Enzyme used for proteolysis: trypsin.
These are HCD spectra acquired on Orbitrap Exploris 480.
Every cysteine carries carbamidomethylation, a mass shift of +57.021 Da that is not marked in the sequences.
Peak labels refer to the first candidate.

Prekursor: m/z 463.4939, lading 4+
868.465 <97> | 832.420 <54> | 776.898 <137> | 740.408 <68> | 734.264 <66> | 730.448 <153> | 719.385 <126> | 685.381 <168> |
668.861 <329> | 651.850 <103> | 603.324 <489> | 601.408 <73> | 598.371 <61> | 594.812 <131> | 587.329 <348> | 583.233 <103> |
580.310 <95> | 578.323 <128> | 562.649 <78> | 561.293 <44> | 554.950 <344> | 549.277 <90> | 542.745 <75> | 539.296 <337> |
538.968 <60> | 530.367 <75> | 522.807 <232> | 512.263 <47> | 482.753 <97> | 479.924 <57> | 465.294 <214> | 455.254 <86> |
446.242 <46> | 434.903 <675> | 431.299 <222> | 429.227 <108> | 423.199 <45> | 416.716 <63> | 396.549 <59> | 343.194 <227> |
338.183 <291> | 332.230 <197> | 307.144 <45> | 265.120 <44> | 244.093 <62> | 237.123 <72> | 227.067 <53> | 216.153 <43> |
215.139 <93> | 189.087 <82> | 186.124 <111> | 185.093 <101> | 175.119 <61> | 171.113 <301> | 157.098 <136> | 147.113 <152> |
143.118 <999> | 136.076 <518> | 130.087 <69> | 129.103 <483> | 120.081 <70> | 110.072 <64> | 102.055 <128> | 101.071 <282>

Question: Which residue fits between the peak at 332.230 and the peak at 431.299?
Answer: Between the peaks lies a gap of 99.069, matching valine (V), for which the residue mass is 99.068.

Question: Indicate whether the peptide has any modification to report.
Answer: Yes, namely deamidation on N8.

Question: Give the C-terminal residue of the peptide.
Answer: Lysine, K.

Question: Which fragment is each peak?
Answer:
mz,ion
143.118,a2
136.076,imm(Y)
129.103,y1-H2O
587.329,y11^2+
668.861,y12^2+
171.113,b2
101.071,imm(Q)
522.807,y10^2+
431.299,y4
465.294,y9^2+
332.230,y3
730.448,y7
147.113,y1
776.898,y14^2+
157.098,internal-VG
578.323,y11-H2O^2+
102.055,imm(E)
719.385,y13^2+
186.124,internal-GK
530.367,y5
601.408,y6
237.123,internal-TY-CO
130.087,y1-NH3
244.093,internal-QD
479.924,y13^3+
832.420,y15-NH3^2+
446.242,y12^3+
265.120,internal-TY
216.153,y4^2+

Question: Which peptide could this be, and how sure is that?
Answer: AVQDTYEN[+0.9840]AKEAVVGKK (99%)